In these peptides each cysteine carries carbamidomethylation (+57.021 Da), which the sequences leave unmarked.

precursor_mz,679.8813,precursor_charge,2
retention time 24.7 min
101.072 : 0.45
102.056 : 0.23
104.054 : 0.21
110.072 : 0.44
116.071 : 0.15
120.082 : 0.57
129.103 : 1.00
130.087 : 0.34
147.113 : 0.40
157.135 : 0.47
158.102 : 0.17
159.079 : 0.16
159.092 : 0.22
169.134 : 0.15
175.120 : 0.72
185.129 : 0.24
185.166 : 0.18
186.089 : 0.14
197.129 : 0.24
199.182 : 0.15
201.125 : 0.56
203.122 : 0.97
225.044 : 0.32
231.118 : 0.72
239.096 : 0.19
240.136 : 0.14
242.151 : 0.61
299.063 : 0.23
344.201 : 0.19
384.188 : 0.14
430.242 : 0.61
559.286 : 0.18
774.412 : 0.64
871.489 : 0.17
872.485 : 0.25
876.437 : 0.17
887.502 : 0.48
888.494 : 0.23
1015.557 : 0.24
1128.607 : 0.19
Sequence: MVLQLSKEPSAR (0.99)
Formula: C58H103N17O18S
Monoisotopic mass: 1357.7388 Da
Precursor mass error: +6.8 ppm
Explained intensity: 41%
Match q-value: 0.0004
Organism: Mus musculus
Observed mass: 1357.748 Da
Interpreted peaks: 101.07 Imm-Q, 102.06 Imm-E, 104.05 Imm-M, 175.12 y1+, 203.12 a2+, 231.12 b2+, 344.20 b3+, 430.24 y4+, 559.29 y5+, 774.41 y7+, 887.50 y8+, 1015.56 y9+

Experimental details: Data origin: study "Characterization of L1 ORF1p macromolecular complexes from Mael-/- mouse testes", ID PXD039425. Material from Mus musculus was analysed. Sample conditions: strain: C57BL/6; material: testis extract; genotype: Mael knockout; time: 3 months of age; treatment: anti-ORF1p immunoprecipitation; rnase treatment: none. Proteolysis: trypsin. Instrument: Q Exactive, HCD.